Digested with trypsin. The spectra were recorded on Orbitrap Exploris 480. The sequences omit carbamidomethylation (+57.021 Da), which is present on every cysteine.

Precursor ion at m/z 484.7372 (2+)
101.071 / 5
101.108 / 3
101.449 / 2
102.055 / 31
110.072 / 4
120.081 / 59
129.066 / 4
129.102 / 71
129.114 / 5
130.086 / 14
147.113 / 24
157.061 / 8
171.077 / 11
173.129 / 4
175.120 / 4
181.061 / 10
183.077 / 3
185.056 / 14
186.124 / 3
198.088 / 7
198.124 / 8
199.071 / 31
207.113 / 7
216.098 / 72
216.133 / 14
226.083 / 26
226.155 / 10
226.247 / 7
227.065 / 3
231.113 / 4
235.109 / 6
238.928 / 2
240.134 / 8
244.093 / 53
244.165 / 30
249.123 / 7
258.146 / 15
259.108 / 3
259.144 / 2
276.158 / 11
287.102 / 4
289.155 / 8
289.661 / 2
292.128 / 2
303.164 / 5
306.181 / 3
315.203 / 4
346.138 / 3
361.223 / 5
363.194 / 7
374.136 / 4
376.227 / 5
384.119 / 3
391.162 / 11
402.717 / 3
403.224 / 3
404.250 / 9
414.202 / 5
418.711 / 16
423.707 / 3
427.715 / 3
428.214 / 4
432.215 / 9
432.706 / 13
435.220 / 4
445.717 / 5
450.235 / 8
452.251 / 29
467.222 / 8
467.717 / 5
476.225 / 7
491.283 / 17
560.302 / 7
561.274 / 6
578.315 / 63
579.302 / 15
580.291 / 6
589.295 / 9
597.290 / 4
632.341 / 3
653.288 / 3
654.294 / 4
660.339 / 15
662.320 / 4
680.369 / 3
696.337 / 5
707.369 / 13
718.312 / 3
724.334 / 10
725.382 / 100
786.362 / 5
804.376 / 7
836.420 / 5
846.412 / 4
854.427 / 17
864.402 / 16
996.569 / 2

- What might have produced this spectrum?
  NEFSSKEK
Assignment confidence: near certain, 99%
Alternatives: none

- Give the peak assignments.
  m/z 101.108: immonium K
m/z 102.055: immonium E
m/z 120.081: immonium F
m/z 129.102: y_1-H2O
m/z 130.086: y_1-NH3
m/z 147.113: y_1
m/z 198.124: int SK-H2O
m/z 207.113: int FS-CO
m/z 216.098: a_2
m/z 216.133: int SK
m/z 226.083: b_2-H2O
m/z 227.065: b_2-NH3
m/z 235.109: int FS
m/z 244.093: b_2
m/z 258.146: y_2-H2O
m/z 276.158: y_2
m/z 289.661: y_5++
m/z 303.164: int SSK
m/z 363.194: y_6++
m/z 374.136: b_3-NH3
m/z 391.162: b_3
m/z 404.250: y_3
m/z 418.711: y_7-H2O++
m/z 427.715: y_7++
m/z 428.214: y_7++ 13C
m/z 450.235: int FSSK
m/z 476.225: precursor-NH3++
m/z 491.283: y_4
m/z 560.302: y_5-H2O
m/z 578.315: y_5
m/z 707.369: y_6-H2O
m/z 725.382: y_6
m/z 836.420: y_7-H2O
m/z 854.427: y_7

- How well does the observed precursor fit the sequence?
  The m/z should be 484.7378 in theory, so the error is -1.3 ppm.

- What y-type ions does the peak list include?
  y1, y2, y3, y4, y5, y6 and y7.

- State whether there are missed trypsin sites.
  The enzyme failed to cut after K6, giving a count of 1.